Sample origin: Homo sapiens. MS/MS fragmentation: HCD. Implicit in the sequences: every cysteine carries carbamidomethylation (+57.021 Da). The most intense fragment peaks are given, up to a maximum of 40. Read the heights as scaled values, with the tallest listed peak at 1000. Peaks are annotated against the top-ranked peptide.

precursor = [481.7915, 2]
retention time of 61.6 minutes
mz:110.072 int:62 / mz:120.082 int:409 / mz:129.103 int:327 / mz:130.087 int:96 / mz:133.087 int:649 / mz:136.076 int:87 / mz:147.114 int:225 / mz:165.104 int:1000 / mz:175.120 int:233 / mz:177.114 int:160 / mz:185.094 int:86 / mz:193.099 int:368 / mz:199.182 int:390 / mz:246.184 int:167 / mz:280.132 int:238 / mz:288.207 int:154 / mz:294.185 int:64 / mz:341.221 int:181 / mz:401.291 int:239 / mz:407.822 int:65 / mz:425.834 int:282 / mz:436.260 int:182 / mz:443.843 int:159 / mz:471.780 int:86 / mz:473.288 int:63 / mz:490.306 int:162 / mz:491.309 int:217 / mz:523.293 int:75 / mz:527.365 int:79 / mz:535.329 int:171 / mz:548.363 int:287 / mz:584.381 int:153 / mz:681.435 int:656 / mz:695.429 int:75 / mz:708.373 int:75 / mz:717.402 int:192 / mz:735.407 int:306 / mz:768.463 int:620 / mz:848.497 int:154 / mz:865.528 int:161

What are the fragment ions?
147.114: y1+
246.184: y2+
527.365: y5+
584.381: y6+
681.435: y7+
341.221: y7++
768.463: y8+
865.528: y9+
717.402: b8+
129.103: y1-H2O+
130.087: y1-NH3+
848.497: y9-NH3+
436.260: int. PGPAL
535.329: int. PGPALV

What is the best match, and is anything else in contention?
PPSPGPALVK [confident]